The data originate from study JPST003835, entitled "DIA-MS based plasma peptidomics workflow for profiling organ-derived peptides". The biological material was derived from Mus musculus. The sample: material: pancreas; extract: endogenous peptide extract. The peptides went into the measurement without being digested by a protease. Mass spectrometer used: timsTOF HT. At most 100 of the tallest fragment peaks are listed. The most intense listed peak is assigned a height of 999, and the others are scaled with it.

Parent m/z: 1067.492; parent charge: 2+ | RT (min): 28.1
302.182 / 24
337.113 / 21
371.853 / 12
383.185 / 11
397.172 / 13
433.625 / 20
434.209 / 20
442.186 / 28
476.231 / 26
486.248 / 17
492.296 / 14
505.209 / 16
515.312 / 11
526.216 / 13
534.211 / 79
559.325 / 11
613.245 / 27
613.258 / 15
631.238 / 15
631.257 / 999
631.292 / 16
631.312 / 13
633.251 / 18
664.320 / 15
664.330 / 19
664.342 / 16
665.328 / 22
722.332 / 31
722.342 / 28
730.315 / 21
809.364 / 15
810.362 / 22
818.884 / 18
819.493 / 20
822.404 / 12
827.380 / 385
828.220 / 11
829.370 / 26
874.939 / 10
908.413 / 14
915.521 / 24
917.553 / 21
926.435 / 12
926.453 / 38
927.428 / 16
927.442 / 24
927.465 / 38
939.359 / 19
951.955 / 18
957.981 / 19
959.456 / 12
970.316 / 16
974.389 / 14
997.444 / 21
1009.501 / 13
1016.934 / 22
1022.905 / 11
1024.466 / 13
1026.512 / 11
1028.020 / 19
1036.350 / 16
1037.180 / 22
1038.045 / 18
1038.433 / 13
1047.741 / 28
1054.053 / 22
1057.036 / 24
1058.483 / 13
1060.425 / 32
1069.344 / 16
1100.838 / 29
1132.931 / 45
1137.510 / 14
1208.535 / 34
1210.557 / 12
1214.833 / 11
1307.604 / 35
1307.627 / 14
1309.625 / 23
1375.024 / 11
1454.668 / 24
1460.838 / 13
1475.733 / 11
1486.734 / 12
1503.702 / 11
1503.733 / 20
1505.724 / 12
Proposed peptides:
1) VAPDPPSDDSQVVPVPPTDDS | strong, 90%
Modifications: none | Molecular formula: C91H140N22O37 | Calculated monoisotopic mass: 2132.9750 Da | Protein's organism: Mus musculus | Residues whose order the peaks leave open: V1-D4, P5-S7, D8-V12, P17-S21
Interpreted peaks: 631.257 (y6); 827.380 (y8); 534.211 (y5); 926.453 (y9); 1307.604 (b13); 1208.535 (b12); 613.245 (y6-18); 730.315 (y7); 1503.733 (b15); 664.330 (b7); 809.364 (y8-18); 397.172 (int DPPS); 1058.483 (precursor-18^2+); 526.216 (int PPTDD); 1486.734 (b15-17); 383.185 (b4); 1475.733 (a15)